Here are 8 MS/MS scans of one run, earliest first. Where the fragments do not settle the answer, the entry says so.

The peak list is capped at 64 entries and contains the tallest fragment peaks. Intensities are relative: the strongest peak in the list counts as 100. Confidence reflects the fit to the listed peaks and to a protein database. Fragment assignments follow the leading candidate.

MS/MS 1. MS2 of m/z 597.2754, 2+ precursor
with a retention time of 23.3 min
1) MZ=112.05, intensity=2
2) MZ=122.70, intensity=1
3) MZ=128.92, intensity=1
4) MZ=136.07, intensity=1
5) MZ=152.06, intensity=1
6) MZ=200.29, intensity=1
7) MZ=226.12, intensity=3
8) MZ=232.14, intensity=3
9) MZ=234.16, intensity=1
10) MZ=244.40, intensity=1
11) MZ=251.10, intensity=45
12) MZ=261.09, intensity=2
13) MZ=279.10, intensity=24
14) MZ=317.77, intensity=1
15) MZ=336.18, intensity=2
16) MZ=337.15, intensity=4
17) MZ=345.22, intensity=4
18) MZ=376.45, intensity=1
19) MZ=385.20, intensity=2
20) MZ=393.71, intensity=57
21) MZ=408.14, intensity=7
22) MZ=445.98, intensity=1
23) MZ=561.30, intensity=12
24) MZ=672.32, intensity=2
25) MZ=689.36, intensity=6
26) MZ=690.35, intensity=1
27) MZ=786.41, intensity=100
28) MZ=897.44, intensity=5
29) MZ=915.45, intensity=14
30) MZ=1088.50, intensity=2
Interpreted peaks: none
Putative peptide: unidentified
Neutral mass: 1192.536 Da

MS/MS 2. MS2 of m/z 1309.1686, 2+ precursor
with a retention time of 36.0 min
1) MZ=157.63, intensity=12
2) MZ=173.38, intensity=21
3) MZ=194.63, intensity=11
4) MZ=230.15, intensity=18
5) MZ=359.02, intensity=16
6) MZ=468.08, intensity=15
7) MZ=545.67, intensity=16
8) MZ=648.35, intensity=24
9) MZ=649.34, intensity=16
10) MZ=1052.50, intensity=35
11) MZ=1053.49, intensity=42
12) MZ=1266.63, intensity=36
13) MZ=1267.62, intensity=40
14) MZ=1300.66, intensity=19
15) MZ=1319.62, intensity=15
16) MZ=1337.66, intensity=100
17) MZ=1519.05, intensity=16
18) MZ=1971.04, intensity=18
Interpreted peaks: none
Putative peptide: not identified
Neutral mass: 2616.323 Da

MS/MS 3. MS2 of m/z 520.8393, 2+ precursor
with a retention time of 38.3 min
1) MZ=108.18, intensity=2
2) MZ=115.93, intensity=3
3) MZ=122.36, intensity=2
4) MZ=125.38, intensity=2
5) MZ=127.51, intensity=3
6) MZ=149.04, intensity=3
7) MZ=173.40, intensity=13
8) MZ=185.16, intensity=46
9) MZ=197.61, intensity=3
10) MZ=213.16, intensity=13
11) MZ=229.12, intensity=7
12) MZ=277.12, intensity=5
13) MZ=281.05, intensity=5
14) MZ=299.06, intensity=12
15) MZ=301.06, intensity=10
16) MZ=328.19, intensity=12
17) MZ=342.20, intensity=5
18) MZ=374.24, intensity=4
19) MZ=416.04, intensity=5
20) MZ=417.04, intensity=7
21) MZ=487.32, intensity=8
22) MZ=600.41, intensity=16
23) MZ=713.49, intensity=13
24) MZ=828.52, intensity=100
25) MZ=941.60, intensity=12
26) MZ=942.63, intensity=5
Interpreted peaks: none
Putative peptide: unknown
Neutral mass: 1039.664 Da

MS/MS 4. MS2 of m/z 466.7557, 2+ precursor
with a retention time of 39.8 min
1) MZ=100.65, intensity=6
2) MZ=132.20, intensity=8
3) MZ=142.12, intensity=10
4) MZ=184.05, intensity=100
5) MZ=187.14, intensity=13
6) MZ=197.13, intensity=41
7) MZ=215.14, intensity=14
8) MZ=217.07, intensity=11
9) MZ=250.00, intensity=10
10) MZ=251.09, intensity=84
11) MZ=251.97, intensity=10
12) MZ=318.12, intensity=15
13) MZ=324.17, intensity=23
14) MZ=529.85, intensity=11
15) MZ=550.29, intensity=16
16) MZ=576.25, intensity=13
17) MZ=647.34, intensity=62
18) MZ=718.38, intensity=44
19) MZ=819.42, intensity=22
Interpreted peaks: none
Putative peptide: unidentified
Neutral mass: 931.497 Da

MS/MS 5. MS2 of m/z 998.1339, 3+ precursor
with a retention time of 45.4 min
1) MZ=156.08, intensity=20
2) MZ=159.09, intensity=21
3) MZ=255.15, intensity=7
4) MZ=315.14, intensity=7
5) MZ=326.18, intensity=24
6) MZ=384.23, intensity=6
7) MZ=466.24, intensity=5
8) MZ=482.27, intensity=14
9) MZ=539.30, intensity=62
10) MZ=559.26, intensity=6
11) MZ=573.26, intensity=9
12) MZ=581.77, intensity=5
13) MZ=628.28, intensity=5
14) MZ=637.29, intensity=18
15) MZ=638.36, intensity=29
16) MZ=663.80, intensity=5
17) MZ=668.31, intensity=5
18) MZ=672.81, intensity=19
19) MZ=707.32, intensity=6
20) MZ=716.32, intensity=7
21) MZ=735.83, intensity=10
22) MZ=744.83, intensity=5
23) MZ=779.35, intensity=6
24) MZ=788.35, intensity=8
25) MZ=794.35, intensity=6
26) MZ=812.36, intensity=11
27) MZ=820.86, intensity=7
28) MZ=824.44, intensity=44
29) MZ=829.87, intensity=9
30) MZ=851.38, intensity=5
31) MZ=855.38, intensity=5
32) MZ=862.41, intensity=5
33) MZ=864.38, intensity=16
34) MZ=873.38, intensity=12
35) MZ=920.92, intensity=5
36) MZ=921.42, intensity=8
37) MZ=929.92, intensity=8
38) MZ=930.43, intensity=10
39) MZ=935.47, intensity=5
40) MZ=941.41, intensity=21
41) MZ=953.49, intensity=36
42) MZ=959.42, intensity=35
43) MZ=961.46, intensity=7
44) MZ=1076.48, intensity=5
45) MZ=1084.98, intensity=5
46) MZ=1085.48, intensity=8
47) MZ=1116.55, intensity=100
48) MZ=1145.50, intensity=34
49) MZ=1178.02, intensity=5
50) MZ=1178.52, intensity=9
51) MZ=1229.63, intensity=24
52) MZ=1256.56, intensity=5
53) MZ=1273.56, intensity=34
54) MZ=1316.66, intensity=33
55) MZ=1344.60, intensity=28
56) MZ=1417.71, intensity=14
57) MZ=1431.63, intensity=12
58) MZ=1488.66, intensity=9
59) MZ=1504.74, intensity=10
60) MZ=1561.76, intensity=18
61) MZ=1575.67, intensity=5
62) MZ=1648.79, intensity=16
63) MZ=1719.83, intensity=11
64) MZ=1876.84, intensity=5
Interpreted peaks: none
Putative peptide: unknown
Neutral mass: 2991.380 Da

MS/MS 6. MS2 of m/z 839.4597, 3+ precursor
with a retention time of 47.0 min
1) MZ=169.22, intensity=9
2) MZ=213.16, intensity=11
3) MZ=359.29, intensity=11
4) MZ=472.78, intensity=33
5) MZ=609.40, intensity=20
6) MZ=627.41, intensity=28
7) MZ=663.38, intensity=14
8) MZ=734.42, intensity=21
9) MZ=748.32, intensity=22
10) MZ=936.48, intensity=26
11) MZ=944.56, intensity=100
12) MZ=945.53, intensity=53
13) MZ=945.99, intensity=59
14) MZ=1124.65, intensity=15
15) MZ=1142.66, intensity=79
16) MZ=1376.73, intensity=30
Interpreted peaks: none
Putative peptide: no peptide assigned
Neutral mass: 2515.357 Da

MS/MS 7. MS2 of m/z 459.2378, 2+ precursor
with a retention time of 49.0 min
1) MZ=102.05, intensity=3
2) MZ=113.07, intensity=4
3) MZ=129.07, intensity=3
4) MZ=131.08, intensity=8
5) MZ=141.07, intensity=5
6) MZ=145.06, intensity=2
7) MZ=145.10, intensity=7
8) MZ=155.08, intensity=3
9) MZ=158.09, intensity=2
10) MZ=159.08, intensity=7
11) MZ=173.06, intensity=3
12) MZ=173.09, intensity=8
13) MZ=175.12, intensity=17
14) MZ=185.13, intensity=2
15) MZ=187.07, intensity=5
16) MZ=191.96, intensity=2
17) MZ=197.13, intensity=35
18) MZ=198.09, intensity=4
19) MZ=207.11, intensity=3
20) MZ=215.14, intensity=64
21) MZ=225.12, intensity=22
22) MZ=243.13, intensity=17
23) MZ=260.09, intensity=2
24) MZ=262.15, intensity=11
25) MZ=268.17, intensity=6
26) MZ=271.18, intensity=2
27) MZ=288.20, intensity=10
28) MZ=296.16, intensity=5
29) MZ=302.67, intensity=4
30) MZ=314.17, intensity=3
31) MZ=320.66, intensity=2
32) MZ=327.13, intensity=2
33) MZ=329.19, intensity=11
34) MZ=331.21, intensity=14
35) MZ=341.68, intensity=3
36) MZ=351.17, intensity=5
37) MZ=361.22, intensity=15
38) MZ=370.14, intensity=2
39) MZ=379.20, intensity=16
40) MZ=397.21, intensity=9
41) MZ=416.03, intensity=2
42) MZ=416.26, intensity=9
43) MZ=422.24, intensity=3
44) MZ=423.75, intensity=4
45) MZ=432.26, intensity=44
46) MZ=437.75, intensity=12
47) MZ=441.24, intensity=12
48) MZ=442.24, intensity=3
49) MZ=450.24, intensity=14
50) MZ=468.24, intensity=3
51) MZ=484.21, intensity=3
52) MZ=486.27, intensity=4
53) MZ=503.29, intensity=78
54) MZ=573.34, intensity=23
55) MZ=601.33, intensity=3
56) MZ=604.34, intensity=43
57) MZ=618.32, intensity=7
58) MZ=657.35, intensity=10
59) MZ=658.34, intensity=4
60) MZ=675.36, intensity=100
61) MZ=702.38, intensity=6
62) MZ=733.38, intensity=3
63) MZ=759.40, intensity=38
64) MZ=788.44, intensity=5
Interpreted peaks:
- 175.12: y1+
- 288.20: y2+
- 416.26: y3+
- 503.29: y4+
- 618.32: y5+
- 243.13: b2+
- 158.09: y1-NH3+
- 271.18: y2-NH3+
- 486.27: y4-NH3+
- 225.12: b2-H2O+
- 484.21: b5-H2O+
- 102.05: a1+
- 215.14: a2+
- 450.24: p-H2O++
- 260.09: internal-GDS
Putative peptide: ELGDSQIR
ID confidence: 0.98
Calculated mass: 916.4614 Da; Mass error: -0.4 ppm; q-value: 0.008; Neutral mass: 916.461 Da
Likely also present: ELATAAVSR/2 at m/z 459.26, with y2+ 262.15, b3+ 314.17, y3+ 361.22, y4+ 432.26, y6+ 604.34

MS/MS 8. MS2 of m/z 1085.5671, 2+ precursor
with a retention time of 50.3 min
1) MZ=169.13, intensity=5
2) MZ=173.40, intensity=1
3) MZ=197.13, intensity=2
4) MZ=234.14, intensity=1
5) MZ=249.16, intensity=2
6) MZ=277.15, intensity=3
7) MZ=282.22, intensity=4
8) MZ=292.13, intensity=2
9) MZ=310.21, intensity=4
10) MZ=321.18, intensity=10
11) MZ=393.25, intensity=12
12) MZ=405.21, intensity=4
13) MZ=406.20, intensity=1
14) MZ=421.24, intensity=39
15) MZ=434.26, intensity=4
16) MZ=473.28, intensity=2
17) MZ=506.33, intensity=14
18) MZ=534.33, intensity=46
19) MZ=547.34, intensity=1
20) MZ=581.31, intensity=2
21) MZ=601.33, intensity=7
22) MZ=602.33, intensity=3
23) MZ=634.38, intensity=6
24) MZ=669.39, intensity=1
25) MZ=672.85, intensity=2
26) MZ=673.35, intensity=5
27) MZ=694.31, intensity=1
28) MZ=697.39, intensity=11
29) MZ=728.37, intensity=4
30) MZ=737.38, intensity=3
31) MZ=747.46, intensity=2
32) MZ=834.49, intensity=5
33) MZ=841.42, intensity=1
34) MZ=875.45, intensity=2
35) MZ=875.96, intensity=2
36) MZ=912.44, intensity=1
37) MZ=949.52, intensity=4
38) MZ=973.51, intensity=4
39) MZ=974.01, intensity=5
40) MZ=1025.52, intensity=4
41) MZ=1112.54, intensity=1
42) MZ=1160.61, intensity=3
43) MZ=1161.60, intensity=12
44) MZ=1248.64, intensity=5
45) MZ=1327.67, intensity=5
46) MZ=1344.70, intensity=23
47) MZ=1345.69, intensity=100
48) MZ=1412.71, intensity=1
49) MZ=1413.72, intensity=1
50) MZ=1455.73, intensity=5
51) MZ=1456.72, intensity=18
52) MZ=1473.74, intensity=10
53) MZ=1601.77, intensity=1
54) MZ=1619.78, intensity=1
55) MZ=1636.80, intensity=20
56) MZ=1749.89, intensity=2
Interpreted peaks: none
Putative peptide: none found
Neutral mass: 2169.120 Da

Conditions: Sample from Ferrimicrobium acidiphilum DSM 19497. Experimental condition: strain: DSM 19497; material: cells. Protease used: trypsin. Measured on Orbitrap Fusion (HCD).